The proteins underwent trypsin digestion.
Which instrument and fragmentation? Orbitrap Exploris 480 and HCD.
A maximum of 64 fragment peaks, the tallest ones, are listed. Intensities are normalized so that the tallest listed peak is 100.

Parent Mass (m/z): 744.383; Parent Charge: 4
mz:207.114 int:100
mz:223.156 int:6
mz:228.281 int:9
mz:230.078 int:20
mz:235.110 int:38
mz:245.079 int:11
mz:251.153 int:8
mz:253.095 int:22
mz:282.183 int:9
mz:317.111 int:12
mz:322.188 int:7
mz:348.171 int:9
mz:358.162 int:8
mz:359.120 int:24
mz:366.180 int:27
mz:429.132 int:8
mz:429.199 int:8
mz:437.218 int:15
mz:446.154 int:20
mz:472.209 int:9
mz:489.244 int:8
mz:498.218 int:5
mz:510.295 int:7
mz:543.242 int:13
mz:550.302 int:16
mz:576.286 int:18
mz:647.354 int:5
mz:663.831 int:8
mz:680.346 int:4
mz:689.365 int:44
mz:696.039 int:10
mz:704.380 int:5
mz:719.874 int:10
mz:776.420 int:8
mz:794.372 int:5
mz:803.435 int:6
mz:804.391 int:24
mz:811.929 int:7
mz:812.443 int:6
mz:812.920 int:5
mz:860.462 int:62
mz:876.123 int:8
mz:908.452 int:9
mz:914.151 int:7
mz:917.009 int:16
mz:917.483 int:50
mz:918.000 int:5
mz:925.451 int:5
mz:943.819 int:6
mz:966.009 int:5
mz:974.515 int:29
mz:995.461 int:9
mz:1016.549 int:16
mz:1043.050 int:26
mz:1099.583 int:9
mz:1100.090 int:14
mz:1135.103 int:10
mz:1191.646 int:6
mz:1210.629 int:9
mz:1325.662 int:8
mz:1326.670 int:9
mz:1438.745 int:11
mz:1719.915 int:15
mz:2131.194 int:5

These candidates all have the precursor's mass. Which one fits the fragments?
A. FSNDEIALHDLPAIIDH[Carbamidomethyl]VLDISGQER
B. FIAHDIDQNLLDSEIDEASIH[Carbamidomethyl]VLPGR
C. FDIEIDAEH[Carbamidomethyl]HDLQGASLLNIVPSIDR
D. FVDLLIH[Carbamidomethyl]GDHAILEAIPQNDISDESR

FSNDEIALHDLPAIIDH[Carbamidomethyl]VLDISGQER, choice A.

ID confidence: highly likely
Identified fragments: a2 (207.114); int LH-28 (223.156); int ND (230.078); b2 (235.110); int DE (245.079); int LH (251.153); int HD (253.095); int LPA (282.183); int SND (317.111); int ALH (322.188); int DEI (358.162); int LHD (366.180); int DEIA (429.199); int ALHD (437.218); int SNDE (446.154); y4-17 (472.209); y4 (489.244); int PAIID (510.295); y5 (576.286); y6 (689.365); int PAIIDH[Carbamidomethyl] (704.380); y12^2 (719.874); y13^2 (776.420); y14-17^2 (803.435); y7 (804.391); y14^2 (811.929); y15^2 (860.462); y23^3 (876.123); y24^3 (914.151); y16^2 (917.009); y8 (917.483); y17-17^2 (966.009); y17^2 (974.515); y9 (1016.549); y18^2 (1043.050); y19^2 (1099.583); y19^2+i (1100.090); y20^2 (1135.103); y21^2 (1191.646); y10 (1210.629); y11 (1325.662); y11+i (1326.670); y12 (1438.745); y15 (1719.915)